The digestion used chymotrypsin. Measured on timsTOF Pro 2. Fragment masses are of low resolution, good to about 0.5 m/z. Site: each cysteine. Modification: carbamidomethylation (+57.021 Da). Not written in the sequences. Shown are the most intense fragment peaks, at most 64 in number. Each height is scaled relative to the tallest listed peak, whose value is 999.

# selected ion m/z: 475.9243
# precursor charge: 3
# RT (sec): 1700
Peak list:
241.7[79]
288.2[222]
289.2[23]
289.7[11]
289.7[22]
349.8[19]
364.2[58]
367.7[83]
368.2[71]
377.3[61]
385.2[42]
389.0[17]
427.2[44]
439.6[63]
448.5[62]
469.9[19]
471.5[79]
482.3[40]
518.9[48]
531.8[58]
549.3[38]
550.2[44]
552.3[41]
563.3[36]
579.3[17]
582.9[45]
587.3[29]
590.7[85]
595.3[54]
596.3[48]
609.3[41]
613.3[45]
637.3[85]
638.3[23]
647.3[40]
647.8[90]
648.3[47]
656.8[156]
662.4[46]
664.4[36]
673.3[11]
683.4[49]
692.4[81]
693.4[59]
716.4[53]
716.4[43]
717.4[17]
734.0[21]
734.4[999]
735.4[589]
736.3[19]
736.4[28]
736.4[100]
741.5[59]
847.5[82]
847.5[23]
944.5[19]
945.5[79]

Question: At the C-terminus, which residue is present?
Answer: Phenylalanine [F].

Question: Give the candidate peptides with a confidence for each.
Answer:
#1 RMPPPLPTRVDF | confident, 99%

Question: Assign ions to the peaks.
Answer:
b4^2	241.7
b2	288.2
y6^2	367.7
b3	385.2
b4	482.3
b5	579.3
y5	637.3
y5 M+1	638.3
b6	692.4
y6-H2O	716.4
y6	734.4
y6 M+1	735.4
y7	847.5
y8	944.5

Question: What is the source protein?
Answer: Glial fibrillary acidic protein (GFAP, P14136), residues 41 to 52.

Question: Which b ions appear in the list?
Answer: b2, b3, b4, b5 and b6.

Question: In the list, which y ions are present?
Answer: y5, y6, y7 and y8.